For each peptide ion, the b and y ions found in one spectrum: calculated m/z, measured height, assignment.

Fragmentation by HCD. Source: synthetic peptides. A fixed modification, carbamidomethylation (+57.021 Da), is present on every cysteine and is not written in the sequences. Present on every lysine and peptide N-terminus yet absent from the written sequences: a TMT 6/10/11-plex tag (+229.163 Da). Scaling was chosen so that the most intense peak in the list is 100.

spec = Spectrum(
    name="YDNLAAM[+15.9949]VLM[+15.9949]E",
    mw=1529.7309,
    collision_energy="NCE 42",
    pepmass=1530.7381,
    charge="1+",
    peaks=[(295.10, 3, "y2"), (393.23, 19, "b1"), (508.26, 93, "b2"), (622.30, 100, "b3"), (735.39, 72, "b4"), (806.42, 83, "b5"), (877.46, 60, "b6"), (1024.50, 4, "b7")]
)

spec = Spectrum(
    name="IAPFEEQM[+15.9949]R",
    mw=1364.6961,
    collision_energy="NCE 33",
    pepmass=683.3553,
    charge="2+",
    peaks=[(175.12, 36, "y1"), (322.15, 1, "y2"), (343.25, 100, "b1"), (414.29, 93, "b2"), (450.21, 6, "y3"), (476.71, 1, "y7(2+)"), (511.34, 2, "b3"), (579.26, 4, "y4"), (658.41, 13, "b4"), (787.46, 16, "b5"), (916.50, 11, "b6"), (952.42, 5, "y7"), (1023.46, 4, "y8"), (1044.56, 6, "b7")]
)

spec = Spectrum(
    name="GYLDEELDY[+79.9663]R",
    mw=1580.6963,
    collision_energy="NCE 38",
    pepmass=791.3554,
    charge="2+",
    peaks=[(175.12, 13, "y1"), (287.19, 11, "b1"), (418.15, 100, "y2"), (450.26, 15, "b2"), (533.18, 3, "y3"), (563.34, 10, "b3"), (646.26, 6, "y4"), (678.37, 31, "b4"), (775.30, 3, "y5"), (807.41, 12, "b5"), (904.34, 8, "y6"), (936.45, 17, "b6"), (1019.37, 3, "y7"), (1049.54, 3, "b7"), (1132.46, 2, "y8"), (1164.56, 20, "b8"), (1295.52, 1, "y9")]
)

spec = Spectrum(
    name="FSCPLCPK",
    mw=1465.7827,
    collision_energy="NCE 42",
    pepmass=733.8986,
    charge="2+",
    peaks=[(376.28, 30, "y1"), (377.24, 39, "b1"), (464.27, 35, "b2"), (473.33, 100, "y2"), (624.30, 40, "b3"), (633.36, 22, "y3"), (721.35, 6, "b4"), (746.44, 3, "y4"), (834.44, 11, "b5"), (843.50, 13, "y5"), (994.47, 6, "b6"), (1003.53, 2, "y6"), (1090.56, 2, "y7")]
)

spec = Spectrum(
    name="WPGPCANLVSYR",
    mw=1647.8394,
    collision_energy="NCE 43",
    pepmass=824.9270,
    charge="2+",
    peaks=[(175.12, 72, "y1"), (338.18, 21, "y2"), (416.25, 100, "b1"), (425.21, 32, "y3"), (524.28, 24, "y4"), (540.27, 3, "y9(2+)"), (570.32, 43, "b3"), (637.37, 17, "y5"), (751.41, 18, "y6"), (822.45, 27, "y7"), (827.41, 7, "b5"), (898.44, 6, "b6"), (982.48, 16, "y8"), (1012.49, 12, "b7"), (1079.53, 9, "y9"), (1125.57, 3, "b8"), (1136.55, 18, "y10"), (1233.60, 57, "y11")]
)